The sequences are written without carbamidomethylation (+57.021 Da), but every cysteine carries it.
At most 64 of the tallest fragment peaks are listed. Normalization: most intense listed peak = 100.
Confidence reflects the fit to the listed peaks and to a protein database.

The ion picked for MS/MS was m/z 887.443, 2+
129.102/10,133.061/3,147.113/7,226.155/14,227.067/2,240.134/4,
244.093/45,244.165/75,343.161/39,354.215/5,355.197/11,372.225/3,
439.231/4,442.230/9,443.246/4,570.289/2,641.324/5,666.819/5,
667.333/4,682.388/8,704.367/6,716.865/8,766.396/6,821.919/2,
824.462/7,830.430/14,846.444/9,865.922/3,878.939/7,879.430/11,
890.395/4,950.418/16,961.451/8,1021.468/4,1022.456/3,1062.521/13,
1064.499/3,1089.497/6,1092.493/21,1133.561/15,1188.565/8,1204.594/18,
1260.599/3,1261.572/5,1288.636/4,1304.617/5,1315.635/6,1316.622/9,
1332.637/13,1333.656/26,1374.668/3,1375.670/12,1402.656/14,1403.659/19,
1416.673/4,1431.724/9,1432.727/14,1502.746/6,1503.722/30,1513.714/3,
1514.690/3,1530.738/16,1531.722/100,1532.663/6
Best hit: DQVVQAATDAAPAAAQPK plus a sodium ion in place of a proton (+21.982 Da), site not determined 90%
Species: Sordaria macrospora
Observed mass: 1772.871 Da
Marked peaks:
129.102/10 y1-18,133.061/3 ?,147.113/7 y1,226.155/14 y2-18,227.067/2 b2-17,240.134/4 internal AAP,
244.093/45 b2,244.165/75 y2,343.161/39 b3,354.215/5 y3-18,355.197/11 y3-17,372.225/3 y3,
439.231/4 internal PAAAQ,442.230/9 b4,443.246/4 ?,570.289/2 b5,641.324/5 b6,666.819/5 ?,
667.333/4 ?,682.388/8 y7,704.367/6 ?,716.865/8 ?,766.396/6 ?,821.919/2 ?,
824.462/7 y9,830.430/14 ?,846.444/9 ?,865.922/3 ?,878.939/7 ?,879.430/11 ?,
890.395/4 ?,950.418/16 b9,961.451/8 ?,1021.468/4 ?,1022.456/3 ?,1062.521/13 y11,
1064.499/3 a11,1089.497/6 ?,1092.493/21 b11,1133.561/15 y12,1188.565/8 ?,1204.594/18 y13,
1260.599/3 ?,1261.572/5 ?,1288.636/4 ?,1304.617/5 ?,1315.635/6 y14-17,1316.622/9 ?,
1332.637/13 ?,1333.656/26 ?,1374.668/3 a15,1375.670/12 ?,1402.656/14 b15,1403.659/19 b15 iso1,
1416.673/4 ?,1431.724/9 y15,1432.727/14 y15 iso1,1502.746/6 ?,1503.722/30 ?,1513.714/3 ?,
1514.690/3 ?,1530.738/16 ?,1531.722/100 ?,1532.663/6 ?

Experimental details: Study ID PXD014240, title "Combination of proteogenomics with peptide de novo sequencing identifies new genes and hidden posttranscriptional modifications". The biological material was derived from Sordaria macrospora. Recorded for this sample: strain: R19027 (wild type); genotype: wild type; genome: PRJNA391581; material: mycelium; time: 7 days; medium: BMM liquid medium; method: trypsin digestion, pH 8. Protein digestion was performed with trypsin.